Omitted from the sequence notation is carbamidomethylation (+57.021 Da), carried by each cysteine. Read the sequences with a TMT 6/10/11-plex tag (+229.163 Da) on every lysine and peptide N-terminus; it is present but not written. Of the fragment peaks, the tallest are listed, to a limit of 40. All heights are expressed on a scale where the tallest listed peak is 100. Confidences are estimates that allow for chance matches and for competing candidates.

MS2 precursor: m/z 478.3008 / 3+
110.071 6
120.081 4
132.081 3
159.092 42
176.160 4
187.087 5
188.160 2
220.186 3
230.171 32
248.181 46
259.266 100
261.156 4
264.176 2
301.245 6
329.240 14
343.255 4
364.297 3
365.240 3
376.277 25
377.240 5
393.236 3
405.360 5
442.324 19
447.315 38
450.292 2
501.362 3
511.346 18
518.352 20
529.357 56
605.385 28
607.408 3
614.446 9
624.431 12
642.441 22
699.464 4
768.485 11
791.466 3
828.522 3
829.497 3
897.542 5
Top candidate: VISIWSAAK
Confidence: 99%
Mods: only the fixed ones
Theoretical neutral mass: 1431.8855 Da
Bond coverage: 8 of 8
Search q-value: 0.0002
Species: Bacillus subtilis
Neutral mass: 1431.881 Da
Order taken from the database: none
Assigned peaks: 159.092 is immonium W, 230.171 is cleaved tag, 301.245 is a1, 329.240 is b1, 376.277 is y1, 442.324 is b2, 447.315 is y2, 501.362 is a3, 511.346 is b3-H2O, 518.352 is y3, 529.357 is b3, 605.385 is y4, 614.446 is a4, 624.431 is b4-H2O, 642.441 is b4, 791.466 is y5, 828.522 is b5, 897.542 is b6-H2O

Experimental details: Organism of origin: Bacillus subtilis PY79. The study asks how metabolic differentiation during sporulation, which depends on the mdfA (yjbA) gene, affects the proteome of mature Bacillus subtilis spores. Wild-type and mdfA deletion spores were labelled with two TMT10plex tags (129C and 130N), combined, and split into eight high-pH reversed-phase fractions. Experimental condition: strain: PY79; material: mature spores; extract: high pH reversed-phase peptide fraction; fraction: 8. Digested with trypsin. Source instrument: Orbitrap Fusion.